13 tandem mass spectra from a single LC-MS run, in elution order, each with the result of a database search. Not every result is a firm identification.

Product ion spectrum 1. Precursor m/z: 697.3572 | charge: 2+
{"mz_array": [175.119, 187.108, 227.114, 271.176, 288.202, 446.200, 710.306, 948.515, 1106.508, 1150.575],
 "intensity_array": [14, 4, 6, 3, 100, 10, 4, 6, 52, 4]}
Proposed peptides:
1. SRSDTYPAIDIR [0.90]
Chemical formula: C59H96N18O21
Calculated mass: 1392.6997 Da
Annotation: 288.202 y2 | 1106.508 b10 | 175.119 y1 | 446.200 b4 | 948.515 y8 | 227.114 b2-NH3 | 1150.575 y10 | 710.306 b6 | 271.176 y2-NH3

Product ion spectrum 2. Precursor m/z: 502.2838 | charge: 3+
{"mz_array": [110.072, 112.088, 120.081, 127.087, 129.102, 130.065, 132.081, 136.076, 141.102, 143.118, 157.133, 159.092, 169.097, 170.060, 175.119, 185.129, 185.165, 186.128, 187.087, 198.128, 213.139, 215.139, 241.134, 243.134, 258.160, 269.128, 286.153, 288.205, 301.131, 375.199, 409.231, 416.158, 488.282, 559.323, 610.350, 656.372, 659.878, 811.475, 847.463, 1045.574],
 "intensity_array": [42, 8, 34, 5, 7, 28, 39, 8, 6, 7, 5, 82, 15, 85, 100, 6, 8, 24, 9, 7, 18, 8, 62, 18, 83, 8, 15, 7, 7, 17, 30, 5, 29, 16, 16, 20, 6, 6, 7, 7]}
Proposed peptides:
1. WVLELGLREPHR [0.90]
Chemical formula: C69H109N21O17
Calculated mass: 1503.8310 Da
Annotation: 175.119 y1 | 258.160 a2 | 159.092 immonium W | 110.072 immonium H | 409.231 y3 | 243.134 int LE | 610.350 y10++ | 286.153 b2 | 112.088 immonium R-NH3 | 215.139 int LE-CO | 847.463 y7-NH3 | 659.878 y11++ | 811.475 b7
Probably mixed in: IDYHFATPALAER, charge 3, m/z 501.92; its peaks: 375.199 y3 | 488.282 y4 | 559.323 y5 | 656.372 y6

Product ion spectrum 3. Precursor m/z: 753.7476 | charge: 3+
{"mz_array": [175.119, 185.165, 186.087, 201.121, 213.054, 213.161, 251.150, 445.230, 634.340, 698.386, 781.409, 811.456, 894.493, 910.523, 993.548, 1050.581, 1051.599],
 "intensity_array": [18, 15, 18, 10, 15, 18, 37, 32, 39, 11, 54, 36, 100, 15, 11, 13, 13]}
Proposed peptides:
1. LHGHPVGIVANNGVLFSESALK [0.90]
Chemical formula: C102H163N29O29
Calculated mass: 2258.2172 Da
Annotation: 894.493 y8 | 781.409 y7 | 634.340 y6 | 251.150 b2 | 811.456 b8 | 445.230 b4 | 213.161 int IV | 186.087 int AN | 910.523 b9 | 185.165 int IV-CO | 1050.581 y10 | 201.121 y4-NH3++

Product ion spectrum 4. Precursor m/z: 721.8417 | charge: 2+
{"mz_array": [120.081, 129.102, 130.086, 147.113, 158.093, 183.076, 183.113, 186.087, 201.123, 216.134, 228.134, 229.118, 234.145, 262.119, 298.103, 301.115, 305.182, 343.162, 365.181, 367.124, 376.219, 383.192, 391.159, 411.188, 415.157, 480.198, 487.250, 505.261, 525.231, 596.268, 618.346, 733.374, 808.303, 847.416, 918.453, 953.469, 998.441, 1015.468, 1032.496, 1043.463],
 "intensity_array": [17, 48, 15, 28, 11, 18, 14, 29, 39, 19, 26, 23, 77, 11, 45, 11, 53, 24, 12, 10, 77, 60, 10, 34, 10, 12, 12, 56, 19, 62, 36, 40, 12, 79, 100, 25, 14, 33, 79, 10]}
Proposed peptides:
1. (pyro)-QADLNANDIEAASK [0.99]
Chemical formula: C59H95N17O25
Calculated mass: 1441.6685 Da
Annotation: 918.453 y9 | 847.416 y8 | 1032.496 y10 | 376.219 y4 | 234.145 y2 | 596.268 b6 | 383.192 a4 | 505.261 y5 | 305.182 y3 | 129.102 y1-H2O | 298.103 b3 | 733.374 y7 | 201.123 int DL-CO | 618.346 y6 | 411.188 b4 | 1015.468 y10-NH3 | 186.087 int NA | 147.113 y1 | 228.134 int LN | 343.162 int DLN | 229.118 int DL | 525.231 b5 | 216.134 y2-H2O | 183.076 b2 | 130.086 y1-NH3 | 487.250 y5-H2O | 158.093 int NA-CO | 301.115 int AND | 415.157 int NAND

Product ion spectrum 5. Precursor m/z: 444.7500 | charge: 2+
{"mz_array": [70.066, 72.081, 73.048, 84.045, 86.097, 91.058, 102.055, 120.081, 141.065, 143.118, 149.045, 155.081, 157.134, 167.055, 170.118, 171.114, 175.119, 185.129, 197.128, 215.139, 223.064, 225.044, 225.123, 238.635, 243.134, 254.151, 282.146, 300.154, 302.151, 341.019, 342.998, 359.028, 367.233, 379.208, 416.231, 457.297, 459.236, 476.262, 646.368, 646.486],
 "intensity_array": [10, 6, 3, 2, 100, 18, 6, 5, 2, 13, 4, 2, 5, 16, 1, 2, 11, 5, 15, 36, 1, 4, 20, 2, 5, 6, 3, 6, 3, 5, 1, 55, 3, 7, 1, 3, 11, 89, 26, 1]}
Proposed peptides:
1. ELGLPGFR [0.99]
Chemical formula: C41H65N11O11
Calculated mass: 887.4865 Da
Annotation: 86.097 immonium L/I | 476.262 y4 | 215.139 a2 | 646.368 y6 | 225.123 b2-H2O | 143.118 int LG-CO | 459.236 y4-NH3 | 175.119 y1 | 70.066 immonium P | 379.208 y3 | 102.055 a1 | 300.154 b3 | 120.081 immonium F | 243.134 b2 | 282.146 b3-H2O | 302.151 int PGF | 84.045 immonium E-H2O | 171.114 int LG | 238.635 y4++ | 155.081 int PG

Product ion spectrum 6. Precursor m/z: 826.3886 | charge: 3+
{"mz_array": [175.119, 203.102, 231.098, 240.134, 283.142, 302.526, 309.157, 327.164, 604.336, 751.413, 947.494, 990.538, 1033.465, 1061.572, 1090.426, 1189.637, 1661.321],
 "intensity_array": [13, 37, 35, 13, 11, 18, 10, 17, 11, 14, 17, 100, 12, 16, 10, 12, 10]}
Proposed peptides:
1. MTEDQLDEQPTQAPAAFALTSGR [0.90]
Chemical formula: C104H165N29O39S
Calculated mass: 2476.1540 Da
Annotation: 990.538 y10 | 203.102 int TE-CO | 231.098 int TE | 327.164 int QPT | 1061.572 y11 | 751.413 y7 | 175.119 y1 | 240.134 int APA | 1189.637 y12 | 604.336 y6 | 1090.426 b9 | 309.157 int QPT-H2O

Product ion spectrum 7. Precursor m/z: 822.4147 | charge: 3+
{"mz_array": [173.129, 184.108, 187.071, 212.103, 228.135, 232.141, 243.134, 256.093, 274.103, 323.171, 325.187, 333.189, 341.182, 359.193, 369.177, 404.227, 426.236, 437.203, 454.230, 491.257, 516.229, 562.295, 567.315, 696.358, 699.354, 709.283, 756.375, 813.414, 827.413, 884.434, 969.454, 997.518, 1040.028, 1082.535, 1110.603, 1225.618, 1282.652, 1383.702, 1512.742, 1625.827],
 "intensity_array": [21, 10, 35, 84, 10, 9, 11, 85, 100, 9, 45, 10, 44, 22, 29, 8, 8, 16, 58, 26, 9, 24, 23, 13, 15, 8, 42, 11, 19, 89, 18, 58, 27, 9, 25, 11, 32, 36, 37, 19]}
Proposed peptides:
1. ADSIPNLEIETGDILGAGHASATGR [0.99]
Chemical formula: C103H169N31O39
Calculated mass: 2464.2194 Da
Annotation: 274.103 b3 | 884.434 y10 | 256.093 b3-H2O | 212.103 int PN | 454.230 int PNLE | 997.518 y11 | 325.187 int IPN | 756.375 y8 | 1512.742 y16 | 1383.702 y15 | 187.071 b2 | 1282.652 y14 | 369.177 b4-H2O | 1040.028 y21++ | 491.257 y5 | 1110.603 y12 | 562.295 y6 | 567.315 int PNLEI | 1625.827 y17 | 827.413 y9 | 699.354 y7 | 696.358 int PNLEIE | 813.414 y17++ | 243.134 int LE | 228.135 int NL | 333.189 y3 | 184.108 int PN-CO | 232.141 y2 | 1082.535 b10 | 404.227 y4

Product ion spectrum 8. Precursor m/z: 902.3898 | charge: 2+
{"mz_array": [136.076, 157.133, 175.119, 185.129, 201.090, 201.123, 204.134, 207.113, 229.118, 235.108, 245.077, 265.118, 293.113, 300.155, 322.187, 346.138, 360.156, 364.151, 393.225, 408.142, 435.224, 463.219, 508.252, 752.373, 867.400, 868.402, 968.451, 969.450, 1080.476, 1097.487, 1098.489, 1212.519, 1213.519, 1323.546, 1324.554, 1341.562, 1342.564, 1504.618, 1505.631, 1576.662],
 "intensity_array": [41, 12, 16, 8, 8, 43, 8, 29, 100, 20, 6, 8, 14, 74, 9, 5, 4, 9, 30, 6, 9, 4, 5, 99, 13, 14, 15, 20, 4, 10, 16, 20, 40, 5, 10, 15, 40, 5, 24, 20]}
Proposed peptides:
1. VEAYEDETDPFDAFR [0.99]
Chemical formula: C80H110N18O30
Calculated mass: 1802.7635 Da
Annotation: 229.118 b2 | 752.373 y6 | 300.155 b3 | 201.123 a2 | 136.076 immonium Y | 393.225 y3 | 207.113 int AY-CO | 1212.519 y10 | 235.108 int AY | 175.119 y1 | 1341.562 y11 | 968.451 y8 | 293.113 int YE | 868.402 y7 M+1 | 867.400 y7 | 1097.487 y9 | 435.224 a4 | 364.151 int EAY | 322.187 y2 | 265.118 int YE-CO | 245.077 int ED | 408.142 int YED | 1504.618 y12 | 508.252 y4 | 346.138 int EAY-H2O | 1323.546 y11-H2O | 463.219 b4 | 360.156 int DPF

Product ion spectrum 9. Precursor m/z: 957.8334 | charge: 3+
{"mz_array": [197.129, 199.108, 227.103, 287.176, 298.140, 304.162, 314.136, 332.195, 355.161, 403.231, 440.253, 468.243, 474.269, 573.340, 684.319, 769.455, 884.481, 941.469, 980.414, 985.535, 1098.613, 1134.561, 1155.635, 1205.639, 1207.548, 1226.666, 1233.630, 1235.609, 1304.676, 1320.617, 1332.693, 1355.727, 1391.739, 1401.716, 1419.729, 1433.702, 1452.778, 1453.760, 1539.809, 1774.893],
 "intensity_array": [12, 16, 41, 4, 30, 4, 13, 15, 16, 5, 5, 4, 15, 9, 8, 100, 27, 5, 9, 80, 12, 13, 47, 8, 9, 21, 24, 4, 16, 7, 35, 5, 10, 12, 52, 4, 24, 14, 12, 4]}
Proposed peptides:
1. IAFFPDRAESVVSPEAGITDPVVAVER [0.99]
Chemical formula: C129H203N33O41
Calculated mass: 2870.4814 Da
Annotation: 769.455 y7 | 985.535 y9 | 1419.729 b13 | 1155.635 y11 | 227.103 int PE | 1332.693 b12 | 298.140 int PEA | 884.481 y8 | 1233.630 b11 | 1452.778 y14 | 1226.666 y12 | 355.161 int PEAG | 199.108 int PE-CO | 474.269 y4 | 332.195 b3 | 1134.561 b10 | 314.136 int SPE | 197.129 int PV | 1098.613 y10 | 1401.716 b13-H2O | 1539.809 y15 | 1391.739 a13 | 573.340 y5 | 1205.639 a11 | 1355.727 y13 | 403.231 y3 | 468.243 int PEAGI | 304.162 y2 | 287.176 y5++
Probably mixed in: EGVPVIINLSQMSDADAR, charge 2, m/z 957.98; its peaks: 980.414 y9 | 1207.548 y11 | 1320.617 y12 | 1433.702 y13

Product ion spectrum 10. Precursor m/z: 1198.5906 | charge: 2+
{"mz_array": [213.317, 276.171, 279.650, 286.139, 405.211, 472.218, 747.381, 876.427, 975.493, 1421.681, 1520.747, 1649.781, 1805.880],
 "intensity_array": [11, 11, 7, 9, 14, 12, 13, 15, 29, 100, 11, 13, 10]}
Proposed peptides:
1. FKEWGVEVPTTLDEMSALTDK [0.90]
Chemical formula: C107H166N24O36S
Calculated mass: 2395.1617 Da
Annotation: 1421.681 y13 | 975.493 b8 | 876.427 b7 | 405.211 b3 | 1649.781 y15 | 747.381 b6 | 472.218 int EWGV | 1520.747 y14 | 276.171 b2 | 1805.880 y17 | 286.139 int GVE

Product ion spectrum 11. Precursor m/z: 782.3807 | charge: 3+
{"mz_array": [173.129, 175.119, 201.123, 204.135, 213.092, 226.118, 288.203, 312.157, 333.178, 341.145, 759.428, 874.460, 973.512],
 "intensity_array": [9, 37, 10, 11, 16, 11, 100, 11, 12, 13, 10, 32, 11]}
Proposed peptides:
1. ALTGTPQDVDMGWVDVDLVEGK [0.60]
2. something else [0.40]
Annotation: 874.460 y8 | 341.145 int PQD | 333.178 y3 | 204.135 y2 | 973.512 y9 | 759.428 y7

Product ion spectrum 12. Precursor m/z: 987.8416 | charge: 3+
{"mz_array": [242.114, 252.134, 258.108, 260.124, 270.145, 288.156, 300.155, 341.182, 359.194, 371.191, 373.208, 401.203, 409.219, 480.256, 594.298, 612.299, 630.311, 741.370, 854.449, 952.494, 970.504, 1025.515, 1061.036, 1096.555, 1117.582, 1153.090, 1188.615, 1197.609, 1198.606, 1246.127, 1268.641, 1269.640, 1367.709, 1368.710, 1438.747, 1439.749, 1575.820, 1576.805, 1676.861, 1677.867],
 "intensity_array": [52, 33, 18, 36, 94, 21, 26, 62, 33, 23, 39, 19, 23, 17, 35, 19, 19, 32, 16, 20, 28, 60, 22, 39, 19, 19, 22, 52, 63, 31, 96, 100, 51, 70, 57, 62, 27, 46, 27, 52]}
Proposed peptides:
1. VSTALDAALTDAGVTHAVATAGNLFNASFR [0.99]
Chemical formula: C129H205N37O43
Calculated mass: 2960.4992 Da
Annotation: 1269.640 y12 M+1 | 1268.641 y12 | 270.145 b3-H2O | 1368.710 b15-H2O | 1198.606 y11 M+1 | 341.182 b4-H2O | 1439.749 y14 M+1 | 1025.515 y9 | 1438.747 y14 | 1677.867 y16 M+1 | 242.114 int STA-H2O | 1197.609 y11 | 1367.709 y13 | 1576.805 b17-H2O | 1096.555 y10 | 373.208 int STAL | 260.124 int STA | 594.298 y5 | 359.194 b4 | 741.370 y6 | 1575.820 y15 | 1676.861 y16 | 300.155 int ALD | 371.191 y6++ | 409.219 y3 | 288.156 b3 | 952.494 y19++ | 401.203 int TALD | 258.108 int DAA | 480.256 y4 | 854.449 y7

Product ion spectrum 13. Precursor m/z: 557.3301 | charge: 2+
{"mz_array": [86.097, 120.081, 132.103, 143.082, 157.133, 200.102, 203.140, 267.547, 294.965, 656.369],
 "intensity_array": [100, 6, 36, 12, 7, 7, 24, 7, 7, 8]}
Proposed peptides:
1. AQTLELIAAAL [0.90]
Chemical formula: C50H88N12O16
Calculated mass: 1112.6441 Da
Annotation: 86.097 immonium L/I | 132.103 y1 | 203.140 y2 | 143.082 int AA | 656.369 b6 | 200.102 b2

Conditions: Sample: Microbacterium sp. Recorded for this sample: strain: HG3. Protease used: trypsin. The measurements were made on Q Exactive HF.